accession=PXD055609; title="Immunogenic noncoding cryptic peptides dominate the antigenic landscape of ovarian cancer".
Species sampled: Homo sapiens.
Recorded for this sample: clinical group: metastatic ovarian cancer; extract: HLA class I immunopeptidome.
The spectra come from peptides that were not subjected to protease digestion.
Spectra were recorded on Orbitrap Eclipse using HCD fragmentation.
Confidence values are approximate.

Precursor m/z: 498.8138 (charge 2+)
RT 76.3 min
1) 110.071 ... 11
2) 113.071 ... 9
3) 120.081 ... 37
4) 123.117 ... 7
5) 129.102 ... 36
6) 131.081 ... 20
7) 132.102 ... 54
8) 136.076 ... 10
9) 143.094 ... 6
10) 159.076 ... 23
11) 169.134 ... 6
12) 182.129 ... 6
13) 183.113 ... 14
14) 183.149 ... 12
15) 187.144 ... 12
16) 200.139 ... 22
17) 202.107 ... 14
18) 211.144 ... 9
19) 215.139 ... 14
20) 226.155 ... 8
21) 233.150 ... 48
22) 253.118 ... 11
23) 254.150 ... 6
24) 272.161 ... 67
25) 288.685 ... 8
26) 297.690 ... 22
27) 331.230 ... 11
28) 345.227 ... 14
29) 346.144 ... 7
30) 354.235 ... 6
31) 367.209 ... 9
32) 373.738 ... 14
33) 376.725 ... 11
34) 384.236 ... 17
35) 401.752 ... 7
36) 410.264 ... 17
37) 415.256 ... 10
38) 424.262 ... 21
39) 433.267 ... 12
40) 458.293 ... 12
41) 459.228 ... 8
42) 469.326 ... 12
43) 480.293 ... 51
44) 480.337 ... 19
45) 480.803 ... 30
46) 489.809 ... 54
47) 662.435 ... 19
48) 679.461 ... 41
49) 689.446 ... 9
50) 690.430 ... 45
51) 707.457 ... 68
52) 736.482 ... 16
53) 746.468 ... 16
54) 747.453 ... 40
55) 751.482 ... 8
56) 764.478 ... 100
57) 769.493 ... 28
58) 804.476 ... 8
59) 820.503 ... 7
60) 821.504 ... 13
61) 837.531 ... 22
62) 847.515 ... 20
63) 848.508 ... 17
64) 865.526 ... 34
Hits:
#1 QVRLPLGTL 0.99
Modifications: none
Molecular formula: C45H81N13O12
Mass error: +0.3 ppm
Share of listed intensity explained: 71%
Organism: Homo sapiens
Neutral mass: 995.613 Da
Peak identities: 132.102 = y1 +L; 233.150 = y2 +T; 769.493 = y7; 384.236 = b3 +QVR; 297.690 = b5 2+ +LP; 707.457 = b6 +L; 354.235 = b6 2+; 764.478 = b7 +G; 865.526 = b8 +T; 433.267 = b8 2+; 215.139 = y2-H2O; 272.161 = y3-H2O; 751.482 = y7-H2O; 367.209 = b3-NH3; 480.293 = b4-NH3; 288.685 = b5-H2O 2+; 689.446 = b6-H2O; 690.430 = b6-NH3; 345.227 = b6-H2O 2+; 746.468 = b7-H2O; 747.453 = b7-NH3; 373.738 = b7-H2O 2+; 847.515 = b8-H2O; 848.508 = b8-NH3; 424.262 = b8-H2O 2+; 200.139 = a2; 679.461 = a6; 736.482 = a7; 837.531 = a8; 489.809 = prec-H2O 2+; 131.081 = internal GT-CO; 159.076 = internal GT; 183.149 = internal LP-CO; 211.144 = internal LP